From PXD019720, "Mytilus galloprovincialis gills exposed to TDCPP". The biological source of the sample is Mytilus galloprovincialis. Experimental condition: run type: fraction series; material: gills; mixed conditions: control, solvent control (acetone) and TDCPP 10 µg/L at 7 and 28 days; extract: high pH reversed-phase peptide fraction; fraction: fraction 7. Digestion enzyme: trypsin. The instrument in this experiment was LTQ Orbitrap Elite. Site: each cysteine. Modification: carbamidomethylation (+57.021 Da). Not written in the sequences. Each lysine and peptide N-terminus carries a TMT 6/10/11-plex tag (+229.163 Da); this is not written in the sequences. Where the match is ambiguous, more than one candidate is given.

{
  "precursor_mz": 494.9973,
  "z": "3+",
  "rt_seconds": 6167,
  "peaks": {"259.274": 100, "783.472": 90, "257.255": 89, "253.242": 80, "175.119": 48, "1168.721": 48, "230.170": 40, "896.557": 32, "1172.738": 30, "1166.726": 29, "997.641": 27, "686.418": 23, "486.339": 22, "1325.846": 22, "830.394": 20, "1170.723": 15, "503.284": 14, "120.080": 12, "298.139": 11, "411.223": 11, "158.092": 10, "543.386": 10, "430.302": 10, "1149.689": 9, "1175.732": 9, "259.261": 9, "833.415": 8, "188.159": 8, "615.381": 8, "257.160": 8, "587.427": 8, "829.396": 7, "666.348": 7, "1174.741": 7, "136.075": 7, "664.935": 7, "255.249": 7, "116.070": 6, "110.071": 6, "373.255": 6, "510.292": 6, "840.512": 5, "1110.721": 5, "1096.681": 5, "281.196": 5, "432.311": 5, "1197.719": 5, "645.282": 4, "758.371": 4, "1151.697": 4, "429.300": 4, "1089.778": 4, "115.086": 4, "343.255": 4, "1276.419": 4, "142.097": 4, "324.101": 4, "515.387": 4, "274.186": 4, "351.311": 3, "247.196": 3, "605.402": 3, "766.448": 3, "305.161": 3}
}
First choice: KLPAELVVR, probability 99%
Formula: C63[13C]8H125N15[15N]2O16 | Error: +0.1 ppm | Matched intensity: 36% | Neutral mass: 1481.970 Da
Fragment ions:
- 783.472: y7
- 175.119: y1
- 230.170: tag ion
- 896.557: y8
- 997.641: b5
- 686.418: y6
- 486.339: y4
- 298.139: int PAE
- 411.223: int LPAE
- 158.092: y1-NH3
- 615.381: y5
- 257.160: y2-NH3
- 587.427: b1
- 373.255: y3
- 510.292: int PAELV
- 1110.721: b6
- 274.186: y2
- 605.402: b7^2
- 766.448: y7-NH3